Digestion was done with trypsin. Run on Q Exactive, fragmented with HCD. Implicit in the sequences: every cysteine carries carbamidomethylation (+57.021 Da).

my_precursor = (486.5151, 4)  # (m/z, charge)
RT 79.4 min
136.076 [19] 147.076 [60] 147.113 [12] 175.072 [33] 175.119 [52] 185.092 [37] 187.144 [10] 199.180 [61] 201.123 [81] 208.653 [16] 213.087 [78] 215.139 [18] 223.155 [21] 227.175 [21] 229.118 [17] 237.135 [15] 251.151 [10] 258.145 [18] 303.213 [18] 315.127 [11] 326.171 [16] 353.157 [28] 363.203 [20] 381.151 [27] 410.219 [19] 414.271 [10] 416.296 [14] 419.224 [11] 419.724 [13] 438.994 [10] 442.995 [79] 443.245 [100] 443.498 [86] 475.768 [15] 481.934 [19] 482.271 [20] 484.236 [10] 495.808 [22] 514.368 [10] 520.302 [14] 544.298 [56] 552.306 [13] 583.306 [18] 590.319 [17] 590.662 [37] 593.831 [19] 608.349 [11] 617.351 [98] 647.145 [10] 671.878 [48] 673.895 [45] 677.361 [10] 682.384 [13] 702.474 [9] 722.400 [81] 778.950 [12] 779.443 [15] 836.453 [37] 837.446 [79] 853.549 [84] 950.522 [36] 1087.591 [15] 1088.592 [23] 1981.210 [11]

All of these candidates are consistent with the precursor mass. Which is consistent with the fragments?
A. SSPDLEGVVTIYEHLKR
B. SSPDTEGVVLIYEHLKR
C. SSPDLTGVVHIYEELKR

(C)
b and y ions matched to peaks: 10 for A, 8 for B and 19 for C.

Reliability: 99%
Fragment ions: 136.076 [imm. Y]; 147.076 [a(2)]; 175.072 [b(2)]; 175.119 [y(1)]; 208.653 [y(3)^2]; 258.145 [internal TGV]; 303.213 [y(2)]; 326.171 [internal PDL]; 363.203 [y(8)^3]; 410.219 [y(6)-H2O^2]; 416.296 [y(3)]; 419.224 [y(6)^2]; 442.995 [y(15)^4]; 443.245 [y(15)^4 M+1]; 443.498 [y(15)^4 M+2]; 475.768 [y(7)^2]; 481.934 [y(12)^3]; 482.271 [y(12)^3 M+1]; 484.236 [internal PDLTG]; 544.298 [y(8)^2]; 583.306 [internal PDLTGV]; 590.319 [b(16)^3]; 593.831 [y(9)^2]; 671.878 [y(11)^2]; 722.400 [y(12)^2]; 778.950 [y(13)^2]; 836.453 [y(14)^2]; 837.446 [y(6)]; 950.522 [y(7)]; 1087.591 [y(8)]